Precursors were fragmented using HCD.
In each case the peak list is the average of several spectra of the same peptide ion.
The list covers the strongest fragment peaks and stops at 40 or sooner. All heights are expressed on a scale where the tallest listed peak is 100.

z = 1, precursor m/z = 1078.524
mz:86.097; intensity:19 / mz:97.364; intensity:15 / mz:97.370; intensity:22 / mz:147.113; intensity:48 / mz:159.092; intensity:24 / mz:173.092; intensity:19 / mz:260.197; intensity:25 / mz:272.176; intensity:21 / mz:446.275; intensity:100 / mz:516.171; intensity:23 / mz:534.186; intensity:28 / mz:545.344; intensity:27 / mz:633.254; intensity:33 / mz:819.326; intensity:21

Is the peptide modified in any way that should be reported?
No modification to report.

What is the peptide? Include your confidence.
TAMDDVWLK, secure

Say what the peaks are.
147.113 (y1+); 260.197 (y2+); 446.275 (y3+); 545.344 (y4+); 173.092 (b2+); 534.186 (b5+); 633.254 (b6+); 819.326 (b7+); 516.171 (b5-H2O+); 86.097 (L/I immonium); 159.092 (W immonium)

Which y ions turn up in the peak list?
y1, y2, y3 and y4.